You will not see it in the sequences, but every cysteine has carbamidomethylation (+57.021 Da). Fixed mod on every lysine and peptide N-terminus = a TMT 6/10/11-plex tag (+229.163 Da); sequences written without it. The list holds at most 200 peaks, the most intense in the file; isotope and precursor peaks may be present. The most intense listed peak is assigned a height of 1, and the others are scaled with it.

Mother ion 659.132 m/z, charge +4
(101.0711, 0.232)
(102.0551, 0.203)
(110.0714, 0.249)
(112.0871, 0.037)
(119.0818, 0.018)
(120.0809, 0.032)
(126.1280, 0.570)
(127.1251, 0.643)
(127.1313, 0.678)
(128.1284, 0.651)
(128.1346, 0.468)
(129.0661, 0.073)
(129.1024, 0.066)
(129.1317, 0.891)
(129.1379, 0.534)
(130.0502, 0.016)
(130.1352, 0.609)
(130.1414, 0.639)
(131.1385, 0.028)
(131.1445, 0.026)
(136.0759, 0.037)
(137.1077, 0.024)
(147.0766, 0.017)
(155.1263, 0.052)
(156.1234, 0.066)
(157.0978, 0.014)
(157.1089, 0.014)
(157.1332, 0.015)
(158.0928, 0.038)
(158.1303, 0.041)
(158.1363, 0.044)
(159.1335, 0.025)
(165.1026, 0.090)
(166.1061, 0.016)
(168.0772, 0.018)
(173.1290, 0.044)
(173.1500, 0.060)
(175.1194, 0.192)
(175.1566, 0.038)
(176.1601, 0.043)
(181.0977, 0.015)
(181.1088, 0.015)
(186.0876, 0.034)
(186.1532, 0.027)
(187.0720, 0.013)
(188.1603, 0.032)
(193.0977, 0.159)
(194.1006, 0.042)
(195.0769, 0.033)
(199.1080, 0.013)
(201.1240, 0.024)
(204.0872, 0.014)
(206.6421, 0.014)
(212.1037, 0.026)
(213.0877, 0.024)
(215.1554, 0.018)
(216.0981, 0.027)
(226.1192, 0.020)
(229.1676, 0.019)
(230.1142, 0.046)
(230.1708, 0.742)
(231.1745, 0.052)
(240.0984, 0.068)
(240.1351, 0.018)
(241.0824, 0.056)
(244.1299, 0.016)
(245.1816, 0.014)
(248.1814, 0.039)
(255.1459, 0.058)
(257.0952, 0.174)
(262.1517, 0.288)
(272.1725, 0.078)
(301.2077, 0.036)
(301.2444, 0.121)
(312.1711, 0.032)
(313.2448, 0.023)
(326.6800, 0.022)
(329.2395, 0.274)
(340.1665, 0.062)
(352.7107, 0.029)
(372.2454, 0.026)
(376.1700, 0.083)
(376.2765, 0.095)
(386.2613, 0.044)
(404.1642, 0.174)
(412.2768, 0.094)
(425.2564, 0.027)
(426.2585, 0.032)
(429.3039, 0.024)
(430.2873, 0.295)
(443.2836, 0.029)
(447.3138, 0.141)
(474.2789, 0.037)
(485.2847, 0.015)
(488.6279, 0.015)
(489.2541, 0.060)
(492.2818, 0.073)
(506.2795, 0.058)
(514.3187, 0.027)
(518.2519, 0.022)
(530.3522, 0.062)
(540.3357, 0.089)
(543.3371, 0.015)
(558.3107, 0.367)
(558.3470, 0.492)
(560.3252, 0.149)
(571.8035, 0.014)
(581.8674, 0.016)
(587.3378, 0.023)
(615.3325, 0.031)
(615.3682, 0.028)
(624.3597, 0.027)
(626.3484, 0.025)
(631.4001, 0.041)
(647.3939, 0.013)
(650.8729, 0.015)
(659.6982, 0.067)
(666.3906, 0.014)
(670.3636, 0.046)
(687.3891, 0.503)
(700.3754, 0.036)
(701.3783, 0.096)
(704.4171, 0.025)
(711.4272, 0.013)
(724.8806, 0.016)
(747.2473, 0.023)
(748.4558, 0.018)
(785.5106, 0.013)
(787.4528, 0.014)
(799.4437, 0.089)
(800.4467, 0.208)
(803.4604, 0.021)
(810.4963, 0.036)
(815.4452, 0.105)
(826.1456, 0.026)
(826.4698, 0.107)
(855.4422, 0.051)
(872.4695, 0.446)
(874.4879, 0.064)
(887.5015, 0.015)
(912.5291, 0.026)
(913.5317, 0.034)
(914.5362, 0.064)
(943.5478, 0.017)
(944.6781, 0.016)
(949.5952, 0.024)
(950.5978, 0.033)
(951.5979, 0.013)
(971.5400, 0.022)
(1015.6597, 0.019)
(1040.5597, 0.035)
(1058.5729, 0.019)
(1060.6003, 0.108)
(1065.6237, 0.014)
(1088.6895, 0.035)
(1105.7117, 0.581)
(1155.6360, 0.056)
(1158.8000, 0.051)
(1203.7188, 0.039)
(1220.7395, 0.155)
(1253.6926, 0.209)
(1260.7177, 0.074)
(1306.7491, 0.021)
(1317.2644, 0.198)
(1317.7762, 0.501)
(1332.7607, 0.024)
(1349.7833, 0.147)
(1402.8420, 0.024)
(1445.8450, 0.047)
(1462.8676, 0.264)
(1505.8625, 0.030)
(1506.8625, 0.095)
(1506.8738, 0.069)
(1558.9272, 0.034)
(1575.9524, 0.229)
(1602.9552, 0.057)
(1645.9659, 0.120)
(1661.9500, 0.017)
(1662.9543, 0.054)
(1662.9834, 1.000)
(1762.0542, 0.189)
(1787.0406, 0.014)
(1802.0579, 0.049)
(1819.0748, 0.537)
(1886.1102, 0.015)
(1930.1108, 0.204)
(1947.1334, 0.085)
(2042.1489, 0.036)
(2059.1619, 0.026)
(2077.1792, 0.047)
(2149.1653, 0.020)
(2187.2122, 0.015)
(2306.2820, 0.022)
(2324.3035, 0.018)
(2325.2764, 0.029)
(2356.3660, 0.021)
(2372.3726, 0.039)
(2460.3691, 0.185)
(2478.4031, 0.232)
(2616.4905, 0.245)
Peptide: VTQEQGVSLLEDKKESR (0.99)
Mods: only the fixed ones | Calculated mass: 2632.5004 Da | Explained intensity: 69% | Source protein: Unconventional myosin-IXb (MYO9B, Q13459) | Protein positions: 1182-1198 | Organism: Homo sapiens | Precursor neutral mass: 2632.499 Da | Residues the ladder does not order: K14-E15
Ions assigned: 175.1194 (y(1) +R), 262.1517 (y(2) +S), 748.4558 (y(4) +KE), 1105.7117 (y(5) +K), 1220.7395 (y(6) +D), 1349.7833 (y(7) +E), 1462.8676 (y(8) +L), 1575.9524 (y(9) +L), 1662.9834 (y(10) +S), 1762.0542 (y(11) +V), 1819.0748 (y(12) +G), 1947.1334 (y(13) +Q), 329.2395 (b(1) +V), 430.2873 (b(2) +T), 558.3470 (b(3) +Q), 687.3891 (b(4) +E), 815.4452 (b(5) +Q), 872.4695 (b(6) +G), 971.5400 (b(7) +V), 1058.5729 (b(8) +S), 2372.3726 (b(15)), 157.1089 (y(1)-H2O), 158.0928 (y(1)-NH3), 1088.6895 (y(5)-NH3), 1203.7188 (y(6)-NH3), 1332.7607 (y(7)-NH3), 666.3906 (y(7)-H2O++), 1445.8450 (y(8)-NH3), 1558.9272 (y(9)-NH3), 1645.9659 (y(10)-NH3), 1802.0579 (y(12)-NH3), 1930.1108 (y(13)-NH3), 2059.1619 (y(14)-NH3), 2187.2122 (y(15)-NH3), 412.2768 (b(2)-H2O), 540.3357 (b(3)-H2O), 670.3636 (b(4)-NH3), 855.4422 (b(6)-NH3), 1040.5597 (b(8)-H2O), 301.2444 (a(1)), 530.3522 (a(3)), 787.4528 (a(5)), 943.5478 (a(7)), 1317.2644 (parent++), 129.1024 (int GV-CO), 157.0978 (int GV), 173.1290 (int SL-CO), 186.0876 (int QG), 201.1240 (int SL), 212.1037 (int TQ-H2O), 226.1192 (int GVS-H2O), 230.1142 (int TQ), 244.1299 (int GVS), 101.0711 (imm Q), 102.0551 (imm E), 112.0871 (imm R-NH3), 230.1708 (intact tag), 126.1280 (reporter), 127.1251 (reporter), 127.1313 (reporter), 128.1284 (reporter), 128.1346 (reporter), 129.1317 (reporter), 129.1379 (reporter), 130.1352 (reporter), 130.1414 (reporter), 131.1385 (reporter), 131.1445 (reporter), 231.1745 (intact tag M+1), 1317.7762 (parent++ M+1)

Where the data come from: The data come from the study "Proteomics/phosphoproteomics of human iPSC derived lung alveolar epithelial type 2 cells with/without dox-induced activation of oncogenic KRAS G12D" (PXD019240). The sample was taken from Homo sapiens. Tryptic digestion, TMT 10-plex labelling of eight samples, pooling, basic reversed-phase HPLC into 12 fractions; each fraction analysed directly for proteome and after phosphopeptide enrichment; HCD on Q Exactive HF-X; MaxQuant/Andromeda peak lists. Conditions of this sample: strain: iPSC line with NKX2-1 GFP and SFTPC tdTomato reporters; material: iPSC-derived alveolar epithelial type 2 cells; genotype: doxycycline-inducible KRAS G12D in AAVS1; extract: whole proteome; tmt mix: doxycycline vs vehicle. Peptides were produced with trypsin as the protease. Mass spectrometer used: Q Exactive HF-X. Processing: isotope clusters collapsed and converted to charge 1; other peaks left as measured.